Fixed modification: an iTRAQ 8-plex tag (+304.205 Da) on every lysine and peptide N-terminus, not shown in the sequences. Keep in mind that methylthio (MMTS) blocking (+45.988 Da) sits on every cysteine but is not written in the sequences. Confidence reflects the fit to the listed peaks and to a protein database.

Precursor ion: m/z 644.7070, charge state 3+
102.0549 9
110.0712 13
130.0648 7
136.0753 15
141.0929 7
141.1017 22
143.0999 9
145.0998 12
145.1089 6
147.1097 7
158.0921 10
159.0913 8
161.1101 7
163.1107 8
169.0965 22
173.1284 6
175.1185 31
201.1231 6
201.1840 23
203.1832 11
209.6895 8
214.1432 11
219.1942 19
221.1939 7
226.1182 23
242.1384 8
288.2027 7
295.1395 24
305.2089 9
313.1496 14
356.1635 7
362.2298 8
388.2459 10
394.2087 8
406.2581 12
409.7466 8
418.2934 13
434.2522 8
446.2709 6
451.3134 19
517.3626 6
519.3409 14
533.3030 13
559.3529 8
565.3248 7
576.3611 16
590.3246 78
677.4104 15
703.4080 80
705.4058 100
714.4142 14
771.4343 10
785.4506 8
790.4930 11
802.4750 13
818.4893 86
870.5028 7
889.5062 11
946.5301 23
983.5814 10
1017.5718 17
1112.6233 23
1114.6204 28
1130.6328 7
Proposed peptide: TLGELPAGSVIGSASLR
ID confidence: secure, 99%
Modifications: only the fixed ones
Chemical formula: C77[13C]7H146N23[15N]O27
Monoisotopic mass: 1931.0994 Da
Precursor mass error: -0.1 ppm
Backbone bonds with an ion: 15 of 16
Assigned peaks: 175.1185 is y1, 288.2027 is y2, 446.2709 is y4, 533.3030 is y5, 590.3246 is y6, 703.4080 is y7, 802.4750 is y8, 889.5062 is y9, 946.5301 is y10, 1017.5718 is y11, 1114.6204 is y12, 406.2581 is b1, 519.3409 is b2, 576.3611 is b3, 705.4058 is b4, 818.4893 is b5, 1130.6328 is b9, 158.0921 is y1-NH3, 785.4506 is y8-NH3, 1112.6233 is b9-H2O, 677.4104 is a4, 790.4930 is a5, 141.1017 is int(PA-CO), 169.0965 is int(PA), 173.1284 is int(SL-CO), 201.1231 is int(SL), 226.1182 is int(PAG), 313.1496 is int(PAGS), 102.0549 is E immonium

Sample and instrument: The sample under study is from Triticum aestivum. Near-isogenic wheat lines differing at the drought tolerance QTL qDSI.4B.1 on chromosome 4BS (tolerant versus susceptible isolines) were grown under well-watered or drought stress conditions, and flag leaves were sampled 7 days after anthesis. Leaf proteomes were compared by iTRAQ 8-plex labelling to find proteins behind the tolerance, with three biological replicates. Experimental condition: strain: near-isogenic line pair qDSI.4B.1-8; material: flag leaf; time: 7 days after anthesis; fraction: 8. The digesting enzyme was trypsin. What were the spectra measured on? Q Exactive HF.